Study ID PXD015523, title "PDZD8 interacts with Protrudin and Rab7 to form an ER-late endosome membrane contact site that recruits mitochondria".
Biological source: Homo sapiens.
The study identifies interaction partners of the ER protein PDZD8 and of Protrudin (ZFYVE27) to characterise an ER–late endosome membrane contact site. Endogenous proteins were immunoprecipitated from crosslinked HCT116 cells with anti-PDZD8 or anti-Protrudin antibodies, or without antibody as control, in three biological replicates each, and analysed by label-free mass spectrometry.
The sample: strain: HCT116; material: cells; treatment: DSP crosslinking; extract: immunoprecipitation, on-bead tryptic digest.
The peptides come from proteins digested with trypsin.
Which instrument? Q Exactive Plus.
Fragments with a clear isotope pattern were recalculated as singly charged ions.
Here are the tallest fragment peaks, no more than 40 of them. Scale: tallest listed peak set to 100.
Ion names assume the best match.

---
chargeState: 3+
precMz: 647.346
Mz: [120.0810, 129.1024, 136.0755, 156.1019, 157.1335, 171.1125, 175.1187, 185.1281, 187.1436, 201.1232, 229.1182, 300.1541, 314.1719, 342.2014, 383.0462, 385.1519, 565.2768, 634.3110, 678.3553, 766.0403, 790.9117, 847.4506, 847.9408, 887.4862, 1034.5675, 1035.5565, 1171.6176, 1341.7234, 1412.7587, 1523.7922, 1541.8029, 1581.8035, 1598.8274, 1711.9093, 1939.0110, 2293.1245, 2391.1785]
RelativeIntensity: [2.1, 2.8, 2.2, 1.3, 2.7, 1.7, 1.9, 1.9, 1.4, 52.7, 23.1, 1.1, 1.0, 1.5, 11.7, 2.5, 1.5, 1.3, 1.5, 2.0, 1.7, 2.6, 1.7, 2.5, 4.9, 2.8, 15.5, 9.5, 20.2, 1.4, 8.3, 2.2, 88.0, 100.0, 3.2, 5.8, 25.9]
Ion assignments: {"y1": 175.1187, "y7": 887.4862, "y8": 1034.5675, "y9": 1171.6176, "y11": 1341.7234, "y12": 1412.7587, "y13": 1541.8029, "y14": 1598.8274, "y15": 1711.9093, "b2": 229.1182, "b3": 342.2014, "y13-H2O": 1523.7922, "y14-NH3": 1581.8035, "y14-H2O^2": 790.9117, "y15-H2O^2": 847.4506, "y15-NH3^2": 847.9408, "a2": 201.1232, "internal-LG": 171.1125, "internal-LGE": 300.1541, "immonium F": 120.0810}
Top hit: DILGEAGLHFDELNKLR
Assignment confidence: near certain
Elemental formula: C86H138N24O27 | Explained intensity: 83% | Bond coverage: 9 of 16 | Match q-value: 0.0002 | Source protein: Intraflagellar transport protein 20 homolog (IFT20, Q8IY31) | Organism: Homo sapiens | Neutral mass: 1939.016 Da | Stretches of unproven order: D1-I2, G7-L8, D11-L16